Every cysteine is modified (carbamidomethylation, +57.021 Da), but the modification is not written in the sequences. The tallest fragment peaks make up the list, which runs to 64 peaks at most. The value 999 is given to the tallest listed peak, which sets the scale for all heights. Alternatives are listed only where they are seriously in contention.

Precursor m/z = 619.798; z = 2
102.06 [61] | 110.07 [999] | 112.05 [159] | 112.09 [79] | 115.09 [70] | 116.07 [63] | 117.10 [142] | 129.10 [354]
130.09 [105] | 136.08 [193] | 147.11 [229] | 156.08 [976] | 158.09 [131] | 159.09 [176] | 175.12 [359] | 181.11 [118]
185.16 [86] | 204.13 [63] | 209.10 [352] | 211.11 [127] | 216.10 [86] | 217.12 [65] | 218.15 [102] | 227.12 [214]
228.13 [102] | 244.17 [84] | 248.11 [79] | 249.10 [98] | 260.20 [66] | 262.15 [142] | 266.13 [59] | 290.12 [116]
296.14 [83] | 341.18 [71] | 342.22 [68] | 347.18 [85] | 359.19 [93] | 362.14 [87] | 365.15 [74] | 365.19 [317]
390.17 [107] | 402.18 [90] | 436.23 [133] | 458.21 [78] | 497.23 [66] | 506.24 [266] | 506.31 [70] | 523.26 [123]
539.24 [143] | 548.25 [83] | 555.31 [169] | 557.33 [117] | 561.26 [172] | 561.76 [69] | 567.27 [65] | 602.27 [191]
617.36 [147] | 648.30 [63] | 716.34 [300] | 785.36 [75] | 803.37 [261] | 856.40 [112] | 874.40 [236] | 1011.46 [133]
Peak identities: 156.08 (y1); 227.12 (y2); 390.17 (y3); 548.25 (y5); 716.34 (y7); 803.37 (y8); 874.40 (y9); 1011.46 (y10); 506.24 (y10²⁺); 228.13 (b2); 365.19 (b3); 436.23 (b4); 523.26 (b5); 209.10 (y2-H2O); 785.36 (y8-H2O); 856.40 (y9-H2O); 497.23 (y10-H2O²⁺); 561.26 (y11-H2O²⁺); 561.76 (y11-NH3²⁺); 211.11 (b2-NH3); 347.18 (b3-H2O); 266.13 (int(QH)); 296.14 (int(HAS)); 110.07 (imm H); 136.08 (imm Y)
Best candidate: VQHASPAGTYAH (prob. 99%)
Formula: C54H79N17O17; Calculated monoisotopic mass: 1237.5840 Da

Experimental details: Material from Homo sapiens was analysed. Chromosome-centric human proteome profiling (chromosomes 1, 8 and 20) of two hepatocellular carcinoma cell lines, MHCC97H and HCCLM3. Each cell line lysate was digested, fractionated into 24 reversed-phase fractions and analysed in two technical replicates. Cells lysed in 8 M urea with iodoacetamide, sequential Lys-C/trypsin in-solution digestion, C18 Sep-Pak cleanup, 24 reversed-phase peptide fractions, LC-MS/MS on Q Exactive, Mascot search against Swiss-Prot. Experimental condition: run type: fraction series; strain: HCCLM3; material: cells; health: hepatocellular carcinoma; method: Q Exactive, data-dependent LC-MS/MS. Fragmentation = HCD.